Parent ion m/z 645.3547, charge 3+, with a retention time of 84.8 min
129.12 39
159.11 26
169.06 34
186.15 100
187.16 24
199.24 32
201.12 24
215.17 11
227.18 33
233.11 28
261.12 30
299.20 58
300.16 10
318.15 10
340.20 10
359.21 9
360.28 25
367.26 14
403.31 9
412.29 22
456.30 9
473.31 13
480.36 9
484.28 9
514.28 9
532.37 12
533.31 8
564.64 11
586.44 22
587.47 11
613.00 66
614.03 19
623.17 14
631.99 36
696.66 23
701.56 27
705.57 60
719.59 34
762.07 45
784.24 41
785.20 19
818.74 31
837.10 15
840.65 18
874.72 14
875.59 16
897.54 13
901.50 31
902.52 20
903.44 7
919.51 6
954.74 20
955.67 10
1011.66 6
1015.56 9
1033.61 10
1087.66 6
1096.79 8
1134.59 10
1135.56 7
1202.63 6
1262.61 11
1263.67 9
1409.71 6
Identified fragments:
ion	m/z
y3	360.28
y4	473.31
y5	586.44
y7	919.51
y8	1033.61
y9	1134.59
y11	1262.61
y11 2+	631.99
y12	1409.71
y12 2+	705.57
y13 2+	762.07
y14 2+	818.74
b2	186.15
b3	299.20
b4	412.29
b9	901.50
b10	1015.56
y1-H2O	129.12
y4-NH3	456.30
b2-NH3	169.06
y6 or a7	701.56
y5 isotope	587.47
y9 isotope	1135.56
y11 isotope	1263.67
Candidate sequences:
1. GQLLIFGATNW[+31.9898]DLIGRK: fairly confident
Modifications: dioxidation on W11; Elemental formula: C88H140N24O25; Calculated mass: 1933.0421 Da; Precursor mass error: +0.1 ppm; Matched intensity: 47%; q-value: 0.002; From protein: Protein RCC2 (Rcc2, Q8BK67); Location: 102-118; Residues whose order the peaks leave open: G1-Q2, G7-A8, W11-D12, G15-K17

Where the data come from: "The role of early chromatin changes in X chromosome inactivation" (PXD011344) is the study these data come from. Biological source: Mus musculus. Sample conditions: strain: TX1072 female embryonic stem cell line or derived clone; material: embryonic stem cell nuclear extract; extract: anti-FLAG immunoprecipitation, on-bead digest. Cleavage enzyme: trypsin. Instrument: Orbitrap Fusion (fragmentation by HCD). Fragment masses are of low resolution, good to about 0.5 m/z.